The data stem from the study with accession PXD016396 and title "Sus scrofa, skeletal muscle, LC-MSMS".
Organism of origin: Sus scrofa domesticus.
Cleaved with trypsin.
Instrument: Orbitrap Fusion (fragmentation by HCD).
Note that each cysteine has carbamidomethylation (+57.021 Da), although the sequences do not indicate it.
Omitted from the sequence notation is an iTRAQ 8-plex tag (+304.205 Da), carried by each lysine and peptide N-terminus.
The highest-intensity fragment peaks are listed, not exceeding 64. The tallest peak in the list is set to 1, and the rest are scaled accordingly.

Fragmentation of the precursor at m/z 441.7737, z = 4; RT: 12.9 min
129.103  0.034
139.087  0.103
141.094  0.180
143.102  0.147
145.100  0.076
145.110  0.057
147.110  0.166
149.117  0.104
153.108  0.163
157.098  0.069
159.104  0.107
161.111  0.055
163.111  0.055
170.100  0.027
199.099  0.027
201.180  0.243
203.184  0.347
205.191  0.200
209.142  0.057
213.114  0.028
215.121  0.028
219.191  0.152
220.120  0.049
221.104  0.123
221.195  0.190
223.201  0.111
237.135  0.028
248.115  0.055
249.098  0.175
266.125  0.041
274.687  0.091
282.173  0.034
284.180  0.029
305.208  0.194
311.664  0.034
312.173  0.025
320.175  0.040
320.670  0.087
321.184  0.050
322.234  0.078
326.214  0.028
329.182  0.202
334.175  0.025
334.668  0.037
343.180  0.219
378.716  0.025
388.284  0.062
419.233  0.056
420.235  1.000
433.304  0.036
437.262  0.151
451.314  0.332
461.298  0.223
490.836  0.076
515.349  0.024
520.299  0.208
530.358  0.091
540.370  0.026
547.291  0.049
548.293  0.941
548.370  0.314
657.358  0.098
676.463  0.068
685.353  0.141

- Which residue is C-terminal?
  K, that is, lysine.

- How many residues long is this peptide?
  Residue count: 7.

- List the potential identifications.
  1. DQHVKPK (prob. 99%)

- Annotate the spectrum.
  237.135 = HV internal, 266.125 = QH internal, 274.687 = y2(2+), 305.208 = intact tag, 334.175 = b3-H2O(2+), 334.668 = b3-NH3(2+), 343.180 = b3(2+), 420.235 = b1, 433.304 = y1-H2O, 451.314 = y1, 490.836 = y3(2+), 520.299 = a2, 530.358 = y2-H2O, 540.370 = y4(2+), 548.293 = b2, 548.370 = y2, 657.358 = a3, 685.353 = b3

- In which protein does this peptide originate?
  Titin (A0A480SN35), residues 6089 to 6095; it is shared, with other genes numbering 18.

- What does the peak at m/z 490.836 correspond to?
  Peak m/z 490.836 -> y3(2+): the last 3 residues (KPK), charge 2+.

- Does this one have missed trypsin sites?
  Zero.

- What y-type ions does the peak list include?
  y1, y2, y3 and y4.